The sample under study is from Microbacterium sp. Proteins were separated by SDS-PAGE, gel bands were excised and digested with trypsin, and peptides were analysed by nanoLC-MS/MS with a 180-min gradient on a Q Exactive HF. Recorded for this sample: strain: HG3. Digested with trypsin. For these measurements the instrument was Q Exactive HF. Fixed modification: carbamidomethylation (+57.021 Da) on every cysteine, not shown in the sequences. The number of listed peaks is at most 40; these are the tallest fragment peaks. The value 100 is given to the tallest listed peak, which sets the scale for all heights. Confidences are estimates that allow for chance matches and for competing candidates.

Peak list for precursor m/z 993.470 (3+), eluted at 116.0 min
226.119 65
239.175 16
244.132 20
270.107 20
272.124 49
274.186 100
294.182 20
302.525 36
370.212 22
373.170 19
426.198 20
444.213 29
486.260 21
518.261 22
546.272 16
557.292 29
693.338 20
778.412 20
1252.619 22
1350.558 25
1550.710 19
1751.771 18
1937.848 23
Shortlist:
* ATAEALVESAVWEASLFEEHDFHDFK (probable, 90%)
Modifications: none
Calculated monoisotopic mass: 2977.3770 Da
Protein: Flavodoxin-dependent (E)-4-hydroxy-3-methylbut-2-enyl-diphosphate synthase (ispG, A0ACD4B218)
Protein positions: 162-187
Fragment ions:
226.12	b3-H2O
244.13	b3
272.12	int. AEA
294.18	y2
373.17	b4
426.20	b5-H2O
444.21	b5
546.27	y4
557.29	b6
693.34	y5
1350.56	y10
1550.71	y12